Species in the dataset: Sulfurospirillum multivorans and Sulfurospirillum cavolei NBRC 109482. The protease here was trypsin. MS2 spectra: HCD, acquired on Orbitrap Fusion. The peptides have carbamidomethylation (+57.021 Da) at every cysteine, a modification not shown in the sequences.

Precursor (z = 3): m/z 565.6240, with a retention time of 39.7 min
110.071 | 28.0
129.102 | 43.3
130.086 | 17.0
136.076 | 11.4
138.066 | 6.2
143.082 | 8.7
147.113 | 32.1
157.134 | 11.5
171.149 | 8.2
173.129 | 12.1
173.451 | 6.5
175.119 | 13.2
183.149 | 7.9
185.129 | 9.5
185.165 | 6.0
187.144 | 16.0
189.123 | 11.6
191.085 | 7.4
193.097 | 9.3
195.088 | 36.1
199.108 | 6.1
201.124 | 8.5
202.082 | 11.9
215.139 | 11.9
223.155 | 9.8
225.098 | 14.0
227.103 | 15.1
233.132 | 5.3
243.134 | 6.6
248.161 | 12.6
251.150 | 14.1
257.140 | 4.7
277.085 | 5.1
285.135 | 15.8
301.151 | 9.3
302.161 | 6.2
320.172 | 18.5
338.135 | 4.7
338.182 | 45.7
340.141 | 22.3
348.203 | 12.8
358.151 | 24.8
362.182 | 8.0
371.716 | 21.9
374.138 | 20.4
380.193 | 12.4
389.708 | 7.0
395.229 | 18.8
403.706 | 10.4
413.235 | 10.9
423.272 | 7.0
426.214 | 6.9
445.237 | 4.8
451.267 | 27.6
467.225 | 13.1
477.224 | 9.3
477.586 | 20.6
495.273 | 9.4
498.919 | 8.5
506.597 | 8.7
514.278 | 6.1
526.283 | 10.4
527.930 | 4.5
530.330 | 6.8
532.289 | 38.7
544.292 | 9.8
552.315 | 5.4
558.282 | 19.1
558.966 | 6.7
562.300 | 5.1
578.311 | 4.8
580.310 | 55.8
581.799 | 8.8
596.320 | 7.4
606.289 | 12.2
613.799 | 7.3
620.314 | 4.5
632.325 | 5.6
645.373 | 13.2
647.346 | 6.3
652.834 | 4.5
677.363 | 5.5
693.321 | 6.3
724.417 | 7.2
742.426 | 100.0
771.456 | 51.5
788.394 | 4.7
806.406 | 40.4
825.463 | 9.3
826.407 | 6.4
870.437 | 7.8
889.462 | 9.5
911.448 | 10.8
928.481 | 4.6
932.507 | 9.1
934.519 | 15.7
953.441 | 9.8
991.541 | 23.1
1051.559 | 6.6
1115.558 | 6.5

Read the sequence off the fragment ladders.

Given a precursor m/z of 565.6240 and a charge of 3+, the neutral mass equals 1693.850 Da.

From the C-terminus, the y series, with water plus one proton (19.018) as its origin:
y1 147.113: +128.095 = K
y2 248.161: +101.048 = T
y3 395.229: +147.068 = F
y4 532.289: +137.060 = H
y5 645.373: +113.084 = L/I
y6 742.426: +97.053 = P
y7 889.462: +147.036 = M(+15.99)
y9 1115.558: +226.096 = possibly E + P (order not shown)
Interval from the last y ion to the full peptide (MH+): 579.30 = an unresolved gap

b series, read from the N-terminus, starting from a proton (1.007):
b2 201.124: +200.117 = possibly L/I + S, or T + V (order not shown)
b3 338.182: +137.058 = H
b4 451.267: +113.085 = L/I
b5 580.310: +129.043 = E
b6 677.363: +97.053 = P
b7 806.406: +129.043 = E
b8 953.441: +147.035 = M(+15.99)

The steps fix (200.117 Da)HLEPEM[Oxidation]PLHFTK, where a mass stands for residues that they leave open. Each L may be isoleucine.

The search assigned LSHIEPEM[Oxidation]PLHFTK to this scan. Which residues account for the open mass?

200.117 Da is LS, whose residues add up to 200.116.
Peptide mass: 1693.850 Da (calculated).

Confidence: very strong, 99%
Ions assigned: {"147.113": "y1", "248.161": "y2", "395.229": "y3", "532.289": "y4", "645.373": "y5", "742.426": "y6", "371.716": "y6²⁺", "889.462": "y7", "445.237": "y7²⁺", "1115.558": "y9", "558.282": "y9²⁺", "498.919": "y12³⁺", "527.930": "y13³⁺", "201.124": "b2", "338.182": "b3", "451.267": "b4", "580.310": "b5", "677.363": "b6", "806.406": "b7", "403.706": "b7²⁺", "953.441": "b8", "477.224": "b8²⁺", "129.102": "y1-H2O", "130.086": "y1-NH3", "514.278": "y4-H2O", "724.417": "y6-H2O", "825.463": "y7-CH4SO", "413.235": "y7-CH4SO²⁺", "1051.559": "y9-CH4SO", "526.283": "y9-CH4SO²⁺", "613.799": "y10-H2O²⁺", "320.172": "b3-H2O", "562.300": "b5-H2O", "788.394": "b7-H2O", "173.129": "a2", "423.272": "a4", "552.315": "a5", "544.292": "prec-CH4SO³⁺", "199.108": "internal EP-CO", "215.139": "internal IE-CO", "223.155": "internal HI-CO", "225.098": "internal SH", "227.103": "internal EP", "243.134": "internal IE", "251.150": "internal HI", "257.140": "internal HF-CO", "277.085": "internal EM[Oxidation]", "285.135": "internal HF", "348.203": "internal PLH", "362.182": "internal HIE-H2O", "374.138": "internal PEM[Oxidation]", "380.193": "internal HIE", "467.225": "internal SHIE", "495.273": "internal PLHF", "596.320": "internal PLHFT", "110.071": "imm H"}